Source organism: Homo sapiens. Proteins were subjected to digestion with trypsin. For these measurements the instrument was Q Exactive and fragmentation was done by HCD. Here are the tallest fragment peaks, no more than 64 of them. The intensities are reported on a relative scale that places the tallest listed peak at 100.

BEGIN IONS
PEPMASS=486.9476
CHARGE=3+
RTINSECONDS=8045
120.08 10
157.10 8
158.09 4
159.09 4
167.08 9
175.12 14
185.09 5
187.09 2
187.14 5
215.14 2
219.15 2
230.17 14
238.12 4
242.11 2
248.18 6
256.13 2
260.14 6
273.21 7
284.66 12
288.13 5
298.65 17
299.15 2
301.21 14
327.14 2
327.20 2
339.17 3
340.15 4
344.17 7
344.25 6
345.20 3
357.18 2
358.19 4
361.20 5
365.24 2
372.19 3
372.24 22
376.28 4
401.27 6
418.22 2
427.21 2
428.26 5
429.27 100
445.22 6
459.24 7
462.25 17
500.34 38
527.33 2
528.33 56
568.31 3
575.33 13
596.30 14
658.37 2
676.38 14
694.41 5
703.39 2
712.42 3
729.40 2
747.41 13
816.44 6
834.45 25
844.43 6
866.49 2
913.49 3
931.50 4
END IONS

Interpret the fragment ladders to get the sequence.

Neutral mass 1457.821 Da (precursor m/z 486.9476, 3+).

The y ladder begins at 19.018 (water plus a proton) and is read from the C-terminus:
y1 175.12: +156.10 = R
y2 361.20: +186.08 = W
y3 462.25: +101.05 = T
y4 575.33: +113.08 = L/I
y5 676.38: +101.05 = T
y6 747.41: +71.03 = A
y7 834.45: +87.04 = S
y8 931.50: +97.05 = P
Remaining mass between the last y ion and MH+: 527.33 = a gap of unknown composition

Reading from the N-terminal end, the b series starts at a proton (1.007):
b1 301.21: +300.20 = A with the terminal +229.16
b2 372.24: +71.03 = A
b3 429.27: +57.03 = G
b4 528.33: +99.06 = V
b6 712.42: +184.09 = a gap that fits P + S (order open)

Assigned peptide [+229.1629]-AAGVPSATITWR, theoretical mass 1457.819 Da. The steps do not tell L from I, so the letters chosen there are not shown by the ladders.

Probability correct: 0.99
Fragment ions:
429.27	b3
528.33	b4
500.34	a4
834.45	y7
372.24	b2
462.25	y3
175.12	y1
301.21	b1
676.38	y5
230.17	whole tag
747.41	y6
575.33	y4
167.08	PS-H2O internal
157.10	GV internal
344.17	y2-NH3
273.21	a1
344.25	a2
816.44	y7-H2O
445.22	y3-NH3
260.14	TW-CO internal
401.27	a3
185.09	PS internal
694.41	b6-H2O
187.14	TI-CO internal
288.13	TW internal
361.20	y2
931.50	y8
238.12	PSA-H2O internal
159.09	immonium W
158.09	y1-NH3
712.42	b6
913.49	y8-H2O
215.14	TI internal
729.40	y6-H2O
658.37	y5-H2O
866.49	b8-H2O
357.18	PSAT internal
256.13	PSA internal